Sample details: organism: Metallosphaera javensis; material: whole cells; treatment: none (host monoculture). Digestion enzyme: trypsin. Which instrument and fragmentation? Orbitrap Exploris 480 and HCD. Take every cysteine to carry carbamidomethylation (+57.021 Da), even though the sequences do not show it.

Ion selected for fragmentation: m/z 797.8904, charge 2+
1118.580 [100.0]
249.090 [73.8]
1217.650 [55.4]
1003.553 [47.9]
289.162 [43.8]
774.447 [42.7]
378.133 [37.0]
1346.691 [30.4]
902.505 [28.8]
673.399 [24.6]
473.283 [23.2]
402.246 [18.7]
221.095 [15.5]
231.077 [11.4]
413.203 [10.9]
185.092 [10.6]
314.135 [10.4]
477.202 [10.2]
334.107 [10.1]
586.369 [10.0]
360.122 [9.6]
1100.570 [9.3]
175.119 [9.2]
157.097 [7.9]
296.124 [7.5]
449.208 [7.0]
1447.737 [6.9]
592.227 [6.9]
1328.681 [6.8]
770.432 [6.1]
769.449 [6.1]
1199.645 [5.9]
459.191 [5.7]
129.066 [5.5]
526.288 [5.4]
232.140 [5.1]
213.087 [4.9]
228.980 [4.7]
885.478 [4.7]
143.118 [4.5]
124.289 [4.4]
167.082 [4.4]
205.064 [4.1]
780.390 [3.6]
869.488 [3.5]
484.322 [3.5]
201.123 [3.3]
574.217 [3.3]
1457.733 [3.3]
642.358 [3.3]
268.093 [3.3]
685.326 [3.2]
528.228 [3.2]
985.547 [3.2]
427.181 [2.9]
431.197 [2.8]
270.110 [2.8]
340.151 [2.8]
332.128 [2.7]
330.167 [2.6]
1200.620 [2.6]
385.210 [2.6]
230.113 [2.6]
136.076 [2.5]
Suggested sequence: M[Oxidation]TEVDTQTSLAIGGR (prob. 0.99)
Calculated monoisotopic mass: 1593.7668 Da | Mass error: -0.4 ppm | Explained intensity: 86% | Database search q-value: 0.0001 | Order not shown by the fragments: none
Ion assignments: [(1118.580, "y11"), (249.090, "b2"), (1217.650, "y12"), (1003.553, "y10"), (289.162, "y3"), (774.447, "y8"), (378.133, "b3"), (1346.691, "y13"), (902.505, "y9"), (673.399, "y7"), (473.283, "y5"), (402.246, "y4"), (221.095, "a2"), (231.077, "b2-H2O"), (413.203, "b4-CH4SO"), (185.092, "b2-CH4SO"), (314.135, "b3-CH4SO"), (477.202, "b4"), (586.369, "y6"), (360.122, "b3-H2O"), (1100.570, "y11-H2O"), (175.119, "y1"), (449.208, "a4"), (1447.737, "y14"), (592.227, "b5"), (1328.681, "y13-H2O"), (1199.645, "y12-H2O"), (459.191, "b4-H2O"), (232.140, "y2"), (885.478, "y9-NH3"), (201.123, "internal SL"), (574.217, "b5-H2O"), (528.228, "b5-CH4SO"), (985.547, "y10-H2O"), (330.167, "internal TEV"), (1200.620, "y12-NH3"), (230.113, "internal TQ")]